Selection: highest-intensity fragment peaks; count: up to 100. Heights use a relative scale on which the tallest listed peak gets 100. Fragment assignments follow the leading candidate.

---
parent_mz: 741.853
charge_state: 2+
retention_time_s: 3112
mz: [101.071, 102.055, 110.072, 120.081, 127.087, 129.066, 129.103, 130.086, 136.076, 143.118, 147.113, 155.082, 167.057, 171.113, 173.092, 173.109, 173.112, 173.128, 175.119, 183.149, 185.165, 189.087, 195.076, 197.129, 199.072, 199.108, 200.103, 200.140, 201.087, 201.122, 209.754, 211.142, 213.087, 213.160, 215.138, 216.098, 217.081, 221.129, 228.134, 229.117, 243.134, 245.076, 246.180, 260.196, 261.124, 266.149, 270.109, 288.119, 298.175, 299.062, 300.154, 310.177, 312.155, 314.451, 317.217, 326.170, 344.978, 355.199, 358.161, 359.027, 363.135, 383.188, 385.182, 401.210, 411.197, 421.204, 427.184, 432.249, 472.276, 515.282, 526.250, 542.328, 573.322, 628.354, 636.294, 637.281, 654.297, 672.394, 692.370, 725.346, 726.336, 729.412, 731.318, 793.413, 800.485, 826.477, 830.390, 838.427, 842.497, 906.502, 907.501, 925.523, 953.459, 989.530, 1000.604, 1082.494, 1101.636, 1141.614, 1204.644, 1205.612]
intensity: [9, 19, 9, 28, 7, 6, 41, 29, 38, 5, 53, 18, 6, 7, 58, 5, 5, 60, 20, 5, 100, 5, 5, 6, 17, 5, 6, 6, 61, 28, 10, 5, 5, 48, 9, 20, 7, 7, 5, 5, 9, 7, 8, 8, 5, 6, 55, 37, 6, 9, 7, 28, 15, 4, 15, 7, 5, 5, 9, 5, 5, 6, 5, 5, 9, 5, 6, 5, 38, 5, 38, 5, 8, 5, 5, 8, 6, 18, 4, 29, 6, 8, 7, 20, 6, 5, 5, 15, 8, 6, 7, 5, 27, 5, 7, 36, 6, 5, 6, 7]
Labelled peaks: 147.11 [y1 +K]; 310.18 [y2 +Y]; 526.25 [y4 +SE]; 725.35 [y6 +AQ]; 838.43 [y7 +L]; 953.46 [y8 +D]; 1082.49 [y9 +E]; 201.09 [b2 +AE]; 288.12 [b3 +S]; 129.10 [y1-H2O]; 130.09 [y1-NH3]; 421.20 [y3-H2O]; 636.29 [y5-H2O]; 637.28 [y5-NH3]; 270.11 [b3-H2O]; 383.19 [b4-H2O]; 173.09 [a2]; 300.15 [int. DLA]; 358.16 [int. IED]; 101.07 [Q immonium]; 102.06 [E immonium]; 136.08 [Y immonium]
Proposed sequence: AESIEDLAQSEYK
Estimated probability: 99%
Mods: none
Formula: C63H99N15O26
Monoisotopic mass: 1481.6886 Da
Intensity explained: 42%
Bonds covered: 9 of 12
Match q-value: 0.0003
Precursor neutral mass: 1481.691 Da
Order taken from the database: A1-E2, A8-Q9, S10-E11

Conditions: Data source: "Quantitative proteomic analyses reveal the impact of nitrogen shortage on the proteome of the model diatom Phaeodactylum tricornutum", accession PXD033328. Organism: Phaeodactylum tricornutum. Sample conditions: strain: Pt1 CCMP2561; material: cells; time: 7 days. Protease for the digest: trypsin. Recorded with HCD fragmentation (instrument: Q Exactive HF).